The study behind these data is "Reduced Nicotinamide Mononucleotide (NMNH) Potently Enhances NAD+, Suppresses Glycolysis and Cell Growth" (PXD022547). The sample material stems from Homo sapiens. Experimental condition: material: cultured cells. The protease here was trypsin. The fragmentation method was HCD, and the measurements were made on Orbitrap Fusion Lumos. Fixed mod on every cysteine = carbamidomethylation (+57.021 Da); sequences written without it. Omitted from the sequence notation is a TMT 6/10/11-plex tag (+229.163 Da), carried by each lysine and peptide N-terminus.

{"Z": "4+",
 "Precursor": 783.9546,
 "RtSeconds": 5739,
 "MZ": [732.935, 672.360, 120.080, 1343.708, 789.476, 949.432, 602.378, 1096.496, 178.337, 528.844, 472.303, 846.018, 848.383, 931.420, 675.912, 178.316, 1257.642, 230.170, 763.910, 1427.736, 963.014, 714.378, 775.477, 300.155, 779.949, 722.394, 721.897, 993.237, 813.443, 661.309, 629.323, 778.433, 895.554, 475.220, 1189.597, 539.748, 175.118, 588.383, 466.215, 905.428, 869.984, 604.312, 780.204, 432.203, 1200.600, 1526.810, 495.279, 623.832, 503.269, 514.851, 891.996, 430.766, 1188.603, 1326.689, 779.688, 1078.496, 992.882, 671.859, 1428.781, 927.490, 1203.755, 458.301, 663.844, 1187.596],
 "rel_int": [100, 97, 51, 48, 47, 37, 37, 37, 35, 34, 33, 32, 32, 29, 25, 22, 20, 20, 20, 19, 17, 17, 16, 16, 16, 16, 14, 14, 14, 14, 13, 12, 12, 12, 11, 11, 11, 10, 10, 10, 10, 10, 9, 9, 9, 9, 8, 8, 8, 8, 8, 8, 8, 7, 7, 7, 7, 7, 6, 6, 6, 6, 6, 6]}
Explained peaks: 175.118 is y1, 789.476 is y4, 430.766 is y5++, 495.279 is y6++, 623.832 is y9++, 1343.708 is y10, 672.360 is y10++, 721.897 is y11++, 778.433 is y12++, 891.996 is y14++, 472.303 is b4++, 528.844 is b5++, 1203.755 is b6, 602.378 is b6++, 675.912 is b7++, 732.935 is b8++, 846.018 is b10++, 895.554 is b11++, 1326.689 is y10-NH3, 663.844 is y10-NH3++, 779.688 is precursor-NH3++++, 120.080 is immonium F, 230.170 is whole tag, 722.394 is y11++ isotope
Putative peptide: NLKEIFFNILVPGAEEAQKER
How sure: secure
Chemical formula: C135[13C]12H237N32[15N]3O39
Matched intensity: 53%
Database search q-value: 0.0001
Organism: Homo sapiens
Measured neutral mass: 3131.789 Da